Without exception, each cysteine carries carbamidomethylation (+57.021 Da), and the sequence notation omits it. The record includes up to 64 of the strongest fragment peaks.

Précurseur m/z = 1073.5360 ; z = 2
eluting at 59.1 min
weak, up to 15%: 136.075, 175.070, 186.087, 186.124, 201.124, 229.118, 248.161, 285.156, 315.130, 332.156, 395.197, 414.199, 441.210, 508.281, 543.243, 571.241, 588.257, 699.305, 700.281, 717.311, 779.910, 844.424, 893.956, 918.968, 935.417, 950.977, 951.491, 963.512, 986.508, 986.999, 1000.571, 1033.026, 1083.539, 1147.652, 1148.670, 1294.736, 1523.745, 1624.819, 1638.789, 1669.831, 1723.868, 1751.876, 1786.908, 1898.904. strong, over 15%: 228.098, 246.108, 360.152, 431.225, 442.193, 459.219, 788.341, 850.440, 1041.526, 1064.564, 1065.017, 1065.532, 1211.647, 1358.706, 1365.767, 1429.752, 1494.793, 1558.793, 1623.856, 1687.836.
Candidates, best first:
  SSANVEEAFFTLARDIM[+15.9949]TK, 90%
Modified residues: oxidation on M17
Monoisotopic mass: 2145.0412 Da
Backbone bonds with an ion: 14 of 18
Protein match: Ras-related protein Rab-8B (RAB8B, Q92930)
Location: 154-172
Precursor neutral mass: 2145.057 Da
Order taken from the database: T11-L12, A13-R14, T18-K19
Peaks accounted for:
* 1041.53 = precursor-CH4SO 2+
* 1687.84 = y14
* 360.15 = b4
* 1211.65 = y10
* 1358.71 = y11
* 1429.75 = y12
* 1064.56 = y9
* 459.22 = b5
* 1558.79 = y13
* 1065.02 = precursor-NH3 2+
* 431.23 = a5
* 788.34 = b8
* 850.44 = y7
* 228.10 = b3-H2O
* 442.19 = b5-NH3
* 246.11 = b3
* 1494.79 = y13-CH4SO
* 588.26 = b6
* 1638.79 = b15
* 248.16 = y2
* 717.31 = b7
* 1751.88 = b16
* 508.28 = y4
* 1786.91 = y15
* 395.20 = y3
* 175.07 = b2
* 844.42 = y14 2+
* 571.24 = b6-NH3
* 186.09 = internal-AN
* 1147.65 = y10-CH4SO
* 414.20 = internal-ANVE
* 950.98 = y16 2+
* 1898.90 = b17
* 700.28 = b7-NH3
* 332.16 = a4
* 1723.87 = a16
* 935.42 = b9
* 779.91 = y13 2+
* 229.12 = internal-VE
* 1523.75 = b14
* 1669.83 = y14-H2O
* 285.16 = internal-ANV
* 441.21 = b5-H2O
* 893.96 = y15 2+
* 201.12 = internal-VE-CO
* 986.51 = y17 2+
* 699.31 = b7-H2O

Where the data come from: Organism(s): Homo sapiens. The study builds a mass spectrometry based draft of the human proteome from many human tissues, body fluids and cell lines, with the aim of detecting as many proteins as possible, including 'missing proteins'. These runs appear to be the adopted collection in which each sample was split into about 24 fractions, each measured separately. Digestion was done with trypsin. The fragments were produced by HCD.